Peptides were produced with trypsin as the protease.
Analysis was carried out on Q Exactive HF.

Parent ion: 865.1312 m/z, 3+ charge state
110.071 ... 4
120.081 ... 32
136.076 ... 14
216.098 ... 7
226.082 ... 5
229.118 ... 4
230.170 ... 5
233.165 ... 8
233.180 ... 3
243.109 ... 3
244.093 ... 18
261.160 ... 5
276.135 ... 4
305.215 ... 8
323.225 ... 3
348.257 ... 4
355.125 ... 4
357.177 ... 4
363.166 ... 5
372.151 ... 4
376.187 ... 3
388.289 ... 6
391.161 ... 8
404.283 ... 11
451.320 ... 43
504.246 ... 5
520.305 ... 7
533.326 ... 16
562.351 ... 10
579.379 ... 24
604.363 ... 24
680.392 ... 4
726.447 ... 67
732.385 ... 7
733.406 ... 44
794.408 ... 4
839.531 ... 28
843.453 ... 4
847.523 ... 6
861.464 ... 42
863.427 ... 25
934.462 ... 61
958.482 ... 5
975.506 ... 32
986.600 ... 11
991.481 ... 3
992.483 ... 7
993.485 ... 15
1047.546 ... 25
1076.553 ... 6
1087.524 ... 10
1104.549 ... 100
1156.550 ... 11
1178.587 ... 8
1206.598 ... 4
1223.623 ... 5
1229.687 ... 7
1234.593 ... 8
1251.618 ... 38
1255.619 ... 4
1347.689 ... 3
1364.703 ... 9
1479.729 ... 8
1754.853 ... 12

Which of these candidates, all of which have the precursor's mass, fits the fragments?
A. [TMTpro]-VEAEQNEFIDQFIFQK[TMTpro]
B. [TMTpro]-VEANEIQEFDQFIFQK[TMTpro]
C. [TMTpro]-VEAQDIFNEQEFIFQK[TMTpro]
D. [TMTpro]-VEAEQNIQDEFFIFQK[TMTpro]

A, sequence [TMTpro]-VEAEQNEFIDQFIFQK[TMTpro]. Per candidate, the matched b and y ions number 17 for A, 12 for B, 9 for C and 12 for D.

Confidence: near certain
Peak annotations:
m/z 120.081: F immonium
m/z 216.098: int(NE-CO)
m/z 226.082: int(NE-H2O)
m/z 229.118: int(ID)
m/z 233.165: int(FI-CO)
m/z 243.109: int(QN)
m/z 244.093: int(NE)
m/z 261.160: int(FI)
m/z 276.135: int(QF)
m/z 305.215: whole tag
m/z 357.177: int(IDQ)
m/z 372.151: int(EQN)
m/z 376.187: int(FID)
m/z 391.161: int(NEF)
m/z 404.283: b1
m/z 451.320: y1
m/z 504.246: int(NEFI)
m/z 533.326: b2
m/z 562.351: y2-NH3
m/z 579.379: y2
m/z 604.363: b3
m/z 726.447: y3
m/z 733.406: b4
m/z 839.531: y4
m/z 843.453: b5-H2O
m/z 861.464: b5
m/z 958.482: b6-NH3
m/z 975.506: b6
m/z 986.600: y5
m/z 1076.553: a7
m/z 1087.524: b7-NH3
m/z 1104.549: b7
m/z 1223.623: a8
m/z 1229.687: y7
m/z 1234.593: b8-NH3
m/z 1251.618: b8
m/z 1364.703: b9
m/z 1479.729: b10
m/z 1754.853: b12